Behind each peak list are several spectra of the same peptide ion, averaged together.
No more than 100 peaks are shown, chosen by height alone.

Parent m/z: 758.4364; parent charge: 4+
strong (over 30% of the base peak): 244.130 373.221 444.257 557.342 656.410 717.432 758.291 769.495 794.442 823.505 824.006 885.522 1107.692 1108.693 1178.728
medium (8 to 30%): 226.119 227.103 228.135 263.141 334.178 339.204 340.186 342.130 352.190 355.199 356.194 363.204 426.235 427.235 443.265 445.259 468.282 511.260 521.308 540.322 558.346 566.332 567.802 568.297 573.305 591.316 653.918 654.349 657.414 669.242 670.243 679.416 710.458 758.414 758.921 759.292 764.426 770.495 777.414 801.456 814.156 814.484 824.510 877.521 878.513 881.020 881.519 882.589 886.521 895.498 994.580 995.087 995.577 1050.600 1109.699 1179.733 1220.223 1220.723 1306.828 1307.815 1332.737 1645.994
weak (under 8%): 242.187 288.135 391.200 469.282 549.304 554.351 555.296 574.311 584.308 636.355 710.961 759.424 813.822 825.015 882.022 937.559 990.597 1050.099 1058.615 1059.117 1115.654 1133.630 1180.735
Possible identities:
1. TAAFSLPLLQN(deam)LDPELKAPQILVLAPTR (prob. 95%)
Mods: deamidation on N11; Explained intensity: 63%; Backbone bonds with an ion: 17 of 27; Protein match: ATP-dependent RNA helicase DeaD (deaD, P0A9P6); Position in protein: 57-84; Residues the ladder does not order: T1-A3, S5-L6, P7-L8, L9-N11, P14-E15, P19-Q20, P26-R28
Labelled peaks:
226.12 → b3-H2O
227.10 → PE internal
242.19 → LK internal
244.13 → b3
339.20 → PQI internal
340.19 → PEL internal
342.13 → DPE internal
356.19 → y3-NH3
363.20 → a4
373.22 → y3
391.20 → b4
444.26 → y4
445.26 → y4 iso1
468.28 → PELK internal
469.28 → PELK internal iso1
540.32 → y5-NH3
554.35 → y10^2
557.34 → y5
558.35 → y5 iso1
573.31 → b6-H2O
574.31 → b6-H2O iso1
591.32 → b6
653.92 → y12^2
656.41 → y6
657.41 → y6 iso1
710.46 → y13^2
710.96 → y13^2 iso1
769.50 → y7
770.50 → y7 iso1
801.46 → b8
823.51 → y15^2
824.01 → y15^2 iso1
824.51 → y15^2 iso2
825.02 → y15^2 iso3
881.02 → y16^2
881.52 → y16^2 iso1
882.02 → y16^2 iso2
882.59 → y8
937.56 → y17^2
1050.10 → y19-H2O^2
1050.60 → y19-H2O^2 iso1
1107.69 → y10
1108.69 → y10 iso1
1109.70 → y10 iso2
1115.65 → y20^2
1178.73 → y11
1179.73 → y11 iso1
1180.74 → y11 iso2
1306.83 → y12
1307.82 → y12 iso1
1645.99 → y15

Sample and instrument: Taxon: Escherichia coli. Fragmentation used: HCD.